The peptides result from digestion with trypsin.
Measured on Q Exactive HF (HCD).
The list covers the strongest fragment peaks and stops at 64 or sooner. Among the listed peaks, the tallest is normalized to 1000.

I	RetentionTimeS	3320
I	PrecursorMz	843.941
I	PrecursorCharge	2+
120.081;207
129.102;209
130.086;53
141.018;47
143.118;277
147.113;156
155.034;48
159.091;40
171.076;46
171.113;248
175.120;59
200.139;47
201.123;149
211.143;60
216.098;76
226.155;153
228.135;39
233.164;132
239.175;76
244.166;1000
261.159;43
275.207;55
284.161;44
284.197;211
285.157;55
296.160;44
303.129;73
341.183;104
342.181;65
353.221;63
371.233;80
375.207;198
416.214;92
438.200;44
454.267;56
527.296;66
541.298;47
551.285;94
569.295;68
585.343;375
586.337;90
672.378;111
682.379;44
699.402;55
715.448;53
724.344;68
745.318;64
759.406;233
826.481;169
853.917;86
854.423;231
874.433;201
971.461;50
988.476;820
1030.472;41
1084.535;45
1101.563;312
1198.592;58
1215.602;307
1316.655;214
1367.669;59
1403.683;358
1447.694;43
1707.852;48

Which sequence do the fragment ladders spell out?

The precursor sits at m/z 843.941 with charge 2+, so the neutral mass is 1685.867 Da.

Reading from the C-terminal end, the y series starts at water plus a proton (19.018):
y1 147.113: +128.095 = K
y2 244.166: +97.053 = P
y3 375.207: +131.041 = M
y5 585.343: +210.136 = maybe L/I + P; order not shown
y6 672.378: +87.035 = S
y7 759.406: +87.028 = S
y8 874.433: +115.027 = D
y9 988.476: +114.043 = N
y10 1101.563: +113.087 = L/I
y11 1215.602: +114.039 = N
y12 1316.655: +101.053 = T
y13 1403.683: +87.028 = S
Gap from the last y ion to MH+: 283.19 = residues left unassigned

Beginning at a proton (1.007), read the b ions from the N-terminus:
b2 171.113: +170.106 = maybe A + V, or G + L/I; order not shown
b3 284.197: +113.084 = L/I
b 699.402: +415.205 = residues left unassigned

The steps fix <gap 170.106>LSTNLNDSS<gap 210.136>MPK, where a mass stands for residues that they leave open. Any L could be I.

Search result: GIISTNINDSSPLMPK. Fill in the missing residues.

- GI: calculated 170.106, observed 170.106
- PL: calculated 210.137, observed 210.136
The whole peptide comes to 1685.866 Da, against 1685.867 measured.

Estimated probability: 0.99
Labelled peaks: 147.113 is y1; 244.166 is y2; 375.207 is y3; 585.343 is y5; 672.378 is y6; 759.406 is y7; 874.433 is y8; 988.476 is y9; 1101.563 is y10; 551.285 is y10^2; 1215.602 is y11; 1316.655 is y12; 1403.683 is y13; 171.113 is b2; 284.197 is b3; 699.402 is b7; 129.102 is y1-H2O; 130.086 is y1-NH3; 226.155 is y2-H2O; 353.221 is b4-H2O; 454.267 is b5-H2O; 569.295 is b6-NH3; 682.379 is b7-NH3; 1084.535 is b11-H2O; 143.118 is a2; 200.139 is internal NI-CO; 201.123 is internal IS; 211.143 is internal PL; 216.098 is internal TN; 228.135 is internal NI; 303.129 is internal STN; 416.214 is internal ISTN